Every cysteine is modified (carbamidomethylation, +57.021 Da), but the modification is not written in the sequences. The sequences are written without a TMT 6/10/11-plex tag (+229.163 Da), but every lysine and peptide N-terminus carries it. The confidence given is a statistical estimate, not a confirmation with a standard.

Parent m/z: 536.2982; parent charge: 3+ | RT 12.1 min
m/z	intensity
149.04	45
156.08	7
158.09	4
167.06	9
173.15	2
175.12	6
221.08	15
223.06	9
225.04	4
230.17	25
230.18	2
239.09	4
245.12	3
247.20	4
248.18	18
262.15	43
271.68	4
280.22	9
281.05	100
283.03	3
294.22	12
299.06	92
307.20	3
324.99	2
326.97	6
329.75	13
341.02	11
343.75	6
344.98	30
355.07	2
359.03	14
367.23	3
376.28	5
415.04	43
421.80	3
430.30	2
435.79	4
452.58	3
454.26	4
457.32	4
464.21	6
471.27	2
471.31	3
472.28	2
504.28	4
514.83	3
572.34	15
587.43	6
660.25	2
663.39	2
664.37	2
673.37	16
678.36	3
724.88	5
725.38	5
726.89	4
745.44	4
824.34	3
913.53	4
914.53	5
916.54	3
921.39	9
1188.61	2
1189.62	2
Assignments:
- 175.12: y1
- 262.15: y2
- 464.21: y4
- 824.34: y8
- 921.39: y9
- 587.43: b1
- 294.22: b1++
- 343.75: b2++
- 435.79: b4++
- 471.31: b5++
- 514.83: b6++
- 572.34: b7++
- 673.37: b9++
- 158.09: y1-NH3
- 245.12: y2-NH3
- 664.37: b9-H2O++
- 230.17: cleaved tag
Candidate: KVPSASDSDSR, probability 99%
Error: -0.0 ppm; Matched intensity: 24%; Backbone bonds with an ion: 9 of 10; Measured neutral mass: 1605.873 Da; Residues whose order the peaks leave open: S8-D9

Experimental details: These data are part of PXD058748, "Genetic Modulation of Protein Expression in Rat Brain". The sample analysed here came from Rattus norvegicus. Brain proteomes of two parental rat strains and 29 HXB/BXH recombinant inbred strains were profiled by TMT-based proteomics to map genetic regulation of protein expression. Runs are fractions of pooled TMT-labelled samples, so individual strains are mixed within each run. For digestion, trypsin was used. Instrument: Orbitrap Fusion; fragmentation: HCD.